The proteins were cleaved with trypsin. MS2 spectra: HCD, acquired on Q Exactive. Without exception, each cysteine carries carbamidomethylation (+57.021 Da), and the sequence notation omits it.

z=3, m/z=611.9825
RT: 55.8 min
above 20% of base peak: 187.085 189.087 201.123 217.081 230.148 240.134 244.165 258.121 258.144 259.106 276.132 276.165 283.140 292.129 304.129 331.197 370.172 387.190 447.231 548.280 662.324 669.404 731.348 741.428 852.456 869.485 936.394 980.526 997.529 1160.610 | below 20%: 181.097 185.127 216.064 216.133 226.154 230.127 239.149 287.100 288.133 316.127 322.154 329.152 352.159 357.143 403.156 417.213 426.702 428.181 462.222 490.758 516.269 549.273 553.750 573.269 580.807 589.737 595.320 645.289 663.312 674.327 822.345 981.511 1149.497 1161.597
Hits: {"[+26.0157]-NYLAWYQQKPGQSPK": "85%", "anything else": "15%"}
Theoretical neutral mass: 1832.9210 Da; Explained intensity: 39%; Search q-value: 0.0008; Measured neutral mass: 1832.926 Da; Residues the ladder does not order: N1-Y2, A4-W5, Y6-Q7, K9-Q12, P14-K15
Assignments:
244.165 y2
331.197 y3
741.428 y7
869.485 y8
1160.610 y10
580.807 y10 2+
304.129 b2
417.213 b3
674.327 b5
226.154 y2-H2O
595.320 y6-H2O
852.456 y8-NH3
980.526 y9-NH3
490.758 y9-NH3 2+
287.100 b2-NH3
276.132 a2
283.140 int(PGQ)
370.172 int(PGQS)
548.280 int(YQQK)